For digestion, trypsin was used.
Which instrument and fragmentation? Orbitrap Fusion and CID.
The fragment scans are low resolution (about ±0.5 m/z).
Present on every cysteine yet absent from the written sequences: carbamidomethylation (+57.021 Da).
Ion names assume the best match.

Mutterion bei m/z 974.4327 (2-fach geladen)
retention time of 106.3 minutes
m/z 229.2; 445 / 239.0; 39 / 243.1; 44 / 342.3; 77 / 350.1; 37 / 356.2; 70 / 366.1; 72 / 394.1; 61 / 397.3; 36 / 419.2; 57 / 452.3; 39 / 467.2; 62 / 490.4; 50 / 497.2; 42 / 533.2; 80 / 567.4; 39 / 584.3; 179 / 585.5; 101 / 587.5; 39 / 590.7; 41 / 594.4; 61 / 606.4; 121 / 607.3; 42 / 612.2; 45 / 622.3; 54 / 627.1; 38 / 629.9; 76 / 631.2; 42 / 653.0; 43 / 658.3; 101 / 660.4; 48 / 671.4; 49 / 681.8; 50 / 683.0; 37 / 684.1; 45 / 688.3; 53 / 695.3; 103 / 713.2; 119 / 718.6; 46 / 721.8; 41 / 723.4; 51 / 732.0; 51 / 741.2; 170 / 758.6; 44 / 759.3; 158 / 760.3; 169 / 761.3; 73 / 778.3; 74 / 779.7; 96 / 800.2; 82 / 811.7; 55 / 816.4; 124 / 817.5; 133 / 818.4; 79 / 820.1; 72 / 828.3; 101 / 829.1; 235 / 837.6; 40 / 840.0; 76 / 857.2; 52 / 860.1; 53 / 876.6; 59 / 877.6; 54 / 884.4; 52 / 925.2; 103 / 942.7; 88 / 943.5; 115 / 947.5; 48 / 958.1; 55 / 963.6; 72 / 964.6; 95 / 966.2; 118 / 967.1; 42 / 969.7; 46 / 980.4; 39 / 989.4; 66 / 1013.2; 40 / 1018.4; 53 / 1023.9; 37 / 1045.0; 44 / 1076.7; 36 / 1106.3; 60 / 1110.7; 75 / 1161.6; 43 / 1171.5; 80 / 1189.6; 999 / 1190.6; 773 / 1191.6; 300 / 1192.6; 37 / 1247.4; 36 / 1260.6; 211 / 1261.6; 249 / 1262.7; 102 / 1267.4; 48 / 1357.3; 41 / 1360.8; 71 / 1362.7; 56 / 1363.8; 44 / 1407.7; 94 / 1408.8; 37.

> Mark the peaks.
y3 at 419.2 | y4 at 533.2 | a5 at 660.4 | b5 at 688.3 | b6-H2O at 741.2 | b6 or y6 at 759.3 | y7 at 816.4 | a7 or y14^2 at 828.3 | y8 at 963.6 | b10-H2O at 1171.5 | y10 at 1189.6 | y10 isotope at 1190.6 | y11 at 1260.6 | y12 at 1407.7 | y12 isotope at 1408.8

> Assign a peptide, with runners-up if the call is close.
YETM[+15.9949]FAPEFGPENPFR
Match confidence: secure, 99%